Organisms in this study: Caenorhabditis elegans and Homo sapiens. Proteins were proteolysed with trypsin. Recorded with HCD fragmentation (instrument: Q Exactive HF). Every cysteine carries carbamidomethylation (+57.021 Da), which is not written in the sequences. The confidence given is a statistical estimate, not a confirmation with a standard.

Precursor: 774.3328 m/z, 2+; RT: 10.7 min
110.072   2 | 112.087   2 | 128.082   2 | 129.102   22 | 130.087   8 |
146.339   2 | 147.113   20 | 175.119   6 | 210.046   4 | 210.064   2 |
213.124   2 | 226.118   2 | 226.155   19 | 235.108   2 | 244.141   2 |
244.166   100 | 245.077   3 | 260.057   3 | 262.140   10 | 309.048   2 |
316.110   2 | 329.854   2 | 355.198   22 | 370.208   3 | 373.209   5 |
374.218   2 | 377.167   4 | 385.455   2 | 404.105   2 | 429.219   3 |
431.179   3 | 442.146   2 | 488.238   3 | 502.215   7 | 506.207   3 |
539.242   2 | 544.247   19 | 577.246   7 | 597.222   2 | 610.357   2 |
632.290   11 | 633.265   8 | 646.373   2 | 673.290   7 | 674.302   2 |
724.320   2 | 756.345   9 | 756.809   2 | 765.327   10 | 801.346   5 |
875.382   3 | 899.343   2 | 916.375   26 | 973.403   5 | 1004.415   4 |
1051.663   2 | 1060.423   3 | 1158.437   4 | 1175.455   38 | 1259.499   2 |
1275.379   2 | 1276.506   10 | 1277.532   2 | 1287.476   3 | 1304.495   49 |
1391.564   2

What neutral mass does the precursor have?
First m/z − 1.00728, then × 2: 1546.651 Da.

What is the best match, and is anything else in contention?
RSANDEGADGSDEPK
Probability correct: 0.99

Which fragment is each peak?
immonium R-NH3 112.09, y1-H2O 129.10, y1-NH3 130.09, y1 147.11, y2-H2O 226.16, b2 244.14, y2 244.17, internal DE 245.08, y3-H2O 355.20, y3 373.21, b4 429.22, y4 488.24, b5 544.25, y6 632.29, b6 673.29, precursor-H2O^2 765.33, b8 801.35, y9 875.38, b9-NH3 899.34, b9 916.38, b10 973.40, y10 1004.42, b11 1060.42, b12-NH3 1158.44, b12 1175.46, a13 1276.51, b13-NH3 1287.48, b13 1304.50, y14 1391.56